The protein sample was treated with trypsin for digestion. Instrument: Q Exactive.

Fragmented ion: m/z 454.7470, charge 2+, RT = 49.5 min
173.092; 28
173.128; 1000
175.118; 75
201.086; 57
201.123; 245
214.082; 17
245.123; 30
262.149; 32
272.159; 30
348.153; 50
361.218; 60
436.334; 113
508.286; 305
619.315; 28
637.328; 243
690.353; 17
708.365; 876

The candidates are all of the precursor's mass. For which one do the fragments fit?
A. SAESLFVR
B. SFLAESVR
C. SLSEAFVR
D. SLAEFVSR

D (SLAEFVSR).

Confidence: 0.99
Fragment assignments: 175.118 y1 | 262.149 y2 | 361.218 y3 | 508.286 y4 | 637.328 y5 | 708.365 y6 | 201.123 b2 | 272.159 b3 | 245.123 y2-NH3 | 619.315 y5-H2O | 690.353 y6-H2O | 173.128 a2 | 173.092 internal AE-CO | 201.086 internal AE | 348.153 internal AEF